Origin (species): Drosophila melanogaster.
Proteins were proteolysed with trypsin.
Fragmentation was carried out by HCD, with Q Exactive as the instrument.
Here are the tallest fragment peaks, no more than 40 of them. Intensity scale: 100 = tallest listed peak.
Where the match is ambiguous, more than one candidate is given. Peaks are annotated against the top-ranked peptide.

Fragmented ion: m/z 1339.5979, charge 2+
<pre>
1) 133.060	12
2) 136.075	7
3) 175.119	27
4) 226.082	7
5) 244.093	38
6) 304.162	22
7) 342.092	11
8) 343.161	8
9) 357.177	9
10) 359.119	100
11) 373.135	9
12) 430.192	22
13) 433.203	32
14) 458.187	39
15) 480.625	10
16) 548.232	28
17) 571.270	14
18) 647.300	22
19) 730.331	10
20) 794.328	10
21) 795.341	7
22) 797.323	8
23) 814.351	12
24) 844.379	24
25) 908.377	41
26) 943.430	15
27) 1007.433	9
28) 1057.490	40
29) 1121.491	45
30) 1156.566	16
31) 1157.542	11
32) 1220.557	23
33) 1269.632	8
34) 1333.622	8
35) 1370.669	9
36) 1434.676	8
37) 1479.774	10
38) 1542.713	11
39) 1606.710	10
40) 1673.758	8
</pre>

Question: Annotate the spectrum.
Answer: 175.119 = y1+ +R | 304.162 = y2+ +E | 433.203 = y3+ +E | 548.232 = y4+ +D | 647.300 = y5+ +V | 794.328 = y6+ +M[Oxidation] | 908.377 = y7+ +N | 1007.433 = y8+ +V | 1121.491 = y9+ +N | 1220.557 = y10+ +V | 1333.622 = y11+ +L | 1434.676 = y12+ +T | 1606.710 = y14+ +GD | 244.093 = b2+ +DQ | 359.119 = b3+ +D | 458.187 = b4+ +V | 571.270 = b5+ +L | 814.351 = b7+ +NE | 730.331 = y6-CH4SO+ | 844.379 = y7-CH4SO+ | 1057.490 = y9-CH4SO+ | 1269.632 = y11-CH4SO+ | 226.082 = b2-H2O+ | 342.092 = b3-NH3+ | 797.323 = b7-NH3+ | 430.192 = a4+ | 343.161 = int. QDV | 357.177 = int. LNE | 373.135 = int. NEE

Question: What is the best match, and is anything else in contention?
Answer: DQDVLNEEEGDTLVNVNM[Oxidation]VDEER
Posterior probability: 90%

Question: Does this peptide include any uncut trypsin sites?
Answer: None were missed.